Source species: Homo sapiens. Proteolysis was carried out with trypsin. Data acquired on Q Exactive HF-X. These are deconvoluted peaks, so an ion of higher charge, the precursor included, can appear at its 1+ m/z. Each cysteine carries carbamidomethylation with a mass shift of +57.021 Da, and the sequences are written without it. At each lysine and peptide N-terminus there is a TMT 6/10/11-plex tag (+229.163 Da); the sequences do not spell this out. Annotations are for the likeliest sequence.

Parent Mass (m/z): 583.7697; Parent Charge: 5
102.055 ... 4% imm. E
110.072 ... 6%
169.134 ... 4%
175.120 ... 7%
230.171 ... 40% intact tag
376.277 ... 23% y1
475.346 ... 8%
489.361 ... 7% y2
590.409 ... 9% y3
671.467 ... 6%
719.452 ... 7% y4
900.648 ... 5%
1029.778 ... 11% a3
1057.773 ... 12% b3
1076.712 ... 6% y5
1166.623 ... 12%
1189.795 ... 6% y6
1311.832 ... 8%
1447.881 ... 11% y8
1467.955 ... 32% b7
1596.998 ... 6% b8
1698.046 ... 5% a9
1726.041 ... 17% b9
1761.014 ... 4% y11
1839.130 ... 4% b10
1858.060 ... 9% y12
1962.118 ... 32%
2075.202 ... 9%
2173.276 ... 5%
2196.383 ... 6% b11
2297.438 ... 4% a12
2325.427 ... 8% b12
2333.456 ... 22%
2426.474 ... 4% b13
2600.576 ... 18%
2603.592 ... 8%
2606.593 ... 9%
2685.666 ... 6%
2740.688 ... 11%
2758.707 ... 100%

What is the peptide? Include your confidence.
LKKPPTDEELKETIK
Assignment confidence: very high, 99%

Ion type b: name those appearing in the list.
b3, b7, b8, b9, b10, b11, b12 and b13.

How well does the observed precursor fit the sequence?
theoretical_mz=583.7699; error=-0.3 ppm.

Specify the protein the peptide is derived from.
Protein DEK (DEK, P35659), residues 316 to 330.